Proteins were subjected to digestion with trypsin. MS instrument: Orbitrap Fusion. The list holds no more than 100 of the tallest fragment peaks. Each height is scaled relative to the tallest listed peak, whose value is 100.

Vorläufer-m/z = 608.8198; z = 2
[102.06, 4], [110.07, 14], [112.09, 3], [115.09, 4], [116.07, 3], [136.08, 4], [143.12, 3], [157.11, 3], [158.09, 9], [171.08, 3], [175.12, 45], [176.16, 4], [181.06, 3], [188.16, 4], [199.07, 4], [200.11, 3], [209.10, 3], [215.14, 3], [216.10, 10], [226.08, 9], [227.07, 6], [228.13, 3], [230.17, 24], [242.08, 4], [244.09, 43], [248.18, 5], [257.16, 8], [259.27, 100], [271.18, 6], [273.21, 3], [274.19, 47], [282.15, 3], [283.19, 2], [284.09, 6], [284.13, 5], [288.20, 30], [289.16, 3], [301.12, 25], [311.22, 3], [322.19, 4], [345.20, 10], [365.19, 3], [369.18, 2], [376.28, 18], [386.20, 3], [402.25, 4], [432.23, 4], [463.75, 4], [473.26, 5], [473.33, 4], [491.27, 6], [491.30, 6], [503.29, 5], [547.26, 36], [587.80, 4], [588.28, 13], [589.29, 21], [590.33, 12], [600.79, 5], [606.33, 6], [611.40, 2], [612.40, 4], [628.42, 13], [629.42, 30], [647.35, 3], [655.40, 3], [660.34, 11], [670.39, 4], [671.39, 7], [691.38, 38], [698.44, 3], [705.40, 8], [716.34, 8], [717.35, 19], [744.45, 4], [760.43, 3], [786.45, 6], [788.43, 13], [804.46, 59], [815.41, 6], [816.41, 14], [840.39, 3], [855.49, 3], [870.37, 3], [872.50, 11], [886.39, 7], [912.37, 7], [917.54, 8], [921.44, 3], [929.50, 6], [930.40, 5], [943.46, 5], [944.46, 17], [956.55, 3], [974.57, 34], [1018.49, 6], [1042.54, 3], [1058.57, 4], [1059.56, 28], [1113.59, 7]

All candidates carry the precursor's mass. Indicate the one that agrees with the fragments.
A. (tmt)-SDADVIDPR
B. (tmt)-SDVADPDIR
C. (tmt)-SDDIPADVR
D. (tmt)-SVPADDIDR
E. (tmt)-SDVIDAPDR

Candidate C. The b and y ions that match come to 3 for A, 4 for B, 7 for C, 2 for D and 3 for E.

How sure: 0.99
Ion assignments: 175.12 y1; 274.19 y2; 670.39 y6; 432.23 b2; 547.26 b3; 660.34 b4; 943.46 b7; 157.11 y1-H2O; 158.09 y1-NH3; 257.16 y2-NH3; 112.09 R-NH3 immonium; 230.17 whole tag